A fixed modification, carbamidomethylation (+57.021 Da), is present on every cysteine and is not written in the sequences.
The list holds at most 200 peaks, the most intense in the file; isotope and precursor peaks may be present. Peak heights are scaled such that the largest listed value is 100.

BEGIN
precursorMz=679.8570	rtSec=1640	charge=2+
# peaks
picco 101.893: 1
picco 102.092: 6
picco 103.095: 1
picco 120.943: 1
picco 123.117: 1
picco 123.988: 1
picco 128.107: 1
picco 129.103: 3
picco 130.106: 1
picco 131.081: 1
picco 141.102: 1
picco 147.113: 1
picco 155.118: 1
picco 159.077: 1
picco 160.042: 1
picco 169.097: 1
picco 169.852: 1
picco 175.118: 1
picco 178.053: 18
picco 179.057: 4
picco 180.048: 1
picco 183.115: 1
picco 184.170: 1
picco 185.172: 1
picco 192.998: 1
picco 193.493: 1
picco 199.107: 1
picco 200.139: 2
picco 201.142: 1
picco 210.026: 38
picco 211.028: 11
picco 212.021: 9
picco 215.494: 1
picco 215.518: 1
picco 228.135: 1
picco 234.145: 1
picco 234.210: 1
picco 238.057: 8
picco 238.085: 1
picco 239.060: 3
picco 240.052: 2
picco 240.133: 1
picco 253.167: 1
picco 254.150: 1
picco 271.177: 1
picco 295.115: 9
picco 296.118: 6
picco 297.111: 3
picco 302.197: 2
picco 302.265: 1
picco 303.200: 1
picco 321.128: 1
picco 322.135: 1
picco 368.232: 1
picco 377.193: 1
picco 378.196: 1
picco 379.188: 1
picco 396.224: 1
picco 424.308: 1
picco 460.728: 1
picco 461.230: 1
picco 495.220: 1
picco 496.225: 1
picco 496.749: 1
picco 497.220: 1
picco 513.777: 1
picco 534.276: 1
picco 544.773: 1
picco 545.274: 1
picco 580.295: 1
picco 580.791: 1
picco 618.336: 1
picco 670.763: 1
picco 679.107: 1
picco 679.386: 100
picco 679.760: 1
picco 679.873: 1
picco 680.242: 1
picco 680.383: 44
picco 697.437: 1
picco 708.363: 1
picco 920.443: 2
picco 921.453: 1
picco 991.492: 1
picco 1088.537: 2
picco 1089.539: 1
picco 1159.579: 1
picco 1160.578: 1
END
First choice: AKAPAPDQFAQSK
Reliability: 0.90
Mods: none; Molecular formula: C60H95N17O19; Monoisotopic mass: 1357.6990 Da; Protein's organism: Ectocarpus siliculosus; Measured neutral mass: 1357.699 Da; Residues whose order the peaks leave open: A1-K2, P6-D7, Q8-Q11
Annotation: 129.103 -> y(1)-H2O+; 130.106 -> y(1)-H2O+ 13C; 147.113 -> y(1)+; 183.115 -> b(2)-NH3+; 200.139 -> b(2)+; 201.142 -> b(2)+ 13C; 234.145 -> y(2)+; 253.167 -> b(3)-H2O+; 254.150 -> b(3)-NH3+; 271.177 -> b(3)+; 368.232 -> b(4)+; 460.728 -> y(8)++; 461.230 -> y(8)++ 13C; 544.773 -> y(10)++; 545.274 -> y(10)++ 13C; 580.295 -> y(11)++; 708.363 -> y(6)+; 920.443 -> y(8)+; 921.453 -> y(8)+ 13C; 991.492 -> y(9)+; 1088.537 -> y(10)+; 1089.539 -> y(10)+ 13C; 1159.579 -> y(11)+; 1160.578 -> y(11)+ 13C

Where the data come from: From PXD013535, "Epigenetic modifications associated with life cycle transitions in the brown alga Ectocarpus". The analysed material came from Ectocarpus siliculosus. Conditions of this sample: strain: Ec32; material: histones from isolated nuclei; extract: acid-extracted histones, SDS-PAGE gel band, protease digest. The sample was digested using trypsin. Fragment spectra were generated by HCD and measured on Q Exactive HF-X.